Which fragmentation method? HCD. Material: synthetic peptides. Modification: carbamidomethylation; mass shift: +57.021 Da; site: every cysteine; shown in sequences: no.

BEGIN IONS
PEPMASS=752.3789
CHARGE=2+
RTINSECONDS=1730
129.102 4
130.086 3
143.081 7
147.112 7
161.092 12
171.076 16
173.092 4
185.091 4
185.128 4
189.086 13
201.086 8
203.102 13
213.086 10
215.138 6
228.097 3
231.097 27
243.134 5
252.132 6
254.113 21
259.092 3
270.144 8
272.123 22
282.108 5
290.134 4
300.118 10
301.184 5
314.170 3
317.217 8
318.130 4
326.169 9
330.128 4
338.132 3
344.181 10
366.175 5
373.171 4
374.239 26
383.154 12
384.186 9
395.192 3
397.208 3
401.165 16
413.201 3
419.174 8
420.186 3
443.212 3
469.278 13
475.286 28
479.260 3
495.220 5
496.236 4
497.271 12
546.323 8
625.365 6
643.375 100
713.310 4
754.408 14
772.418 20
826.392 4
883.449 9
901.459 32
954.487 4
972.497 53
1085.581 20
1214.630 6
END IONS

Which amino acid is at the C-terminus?
Lysine, written K.

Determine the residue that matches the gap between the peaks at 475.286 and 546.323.
The gap equals 71.037 and corresponds to alanine (A), which has a residue mass of 71.037.

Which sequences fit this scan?
TSTELAEEPATGGIK
Confidence in the match: confident

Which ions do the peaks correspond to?
129.102 → y(1)-H2O
130.086 → y(1)-NH3
147.112 → y(1)
161.092 → a(2)
171.076 → b(2)-H2O
173.092 → int AT
185.128 → int LA
189.086 → b(2)
201.086 → int AE
203.102 → int TE-CO
213.086 → int TE-H2O
215.138 → int EL-CO
231.097 → int TE
243.134 → int EL
252.132 → int PAT-H2O
259.092 → int EE
270.144 → int PAT
272.123 → b(3)-H2O
290.134 → b(3)
300.118 → int STE-H2O
314.170 → int ELA
317.217 → y(3)
318.130 → int STE
326.169 → int TEL-H2O
330.128 → int AEE
344.181 → int TEL
374.239 → y(4)
384.186 → int PATGG
401.165 → b(4)-H2O
419.174 → b(4)
443.212 → int ELAE
475.286 → y(5)
497.271 → int PATGGI
546.323 → y(6)
625.365 → y(7)-H2O
643.375 → y(7)
754.408 → y(8)-H2O
772.418 → y(8)
883.449 → y(9)-H2O
901.459 → y(9)
954.487 → y(10)-H2O
972.497 → y(10)
1085.581 → y(11)
1214.630 → y(12)

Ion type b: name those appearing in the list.
b2, b3 and b4.

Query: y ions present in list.
y1, y3, y4, y5, y6, y7, y8, y9, y10, y11 and y12.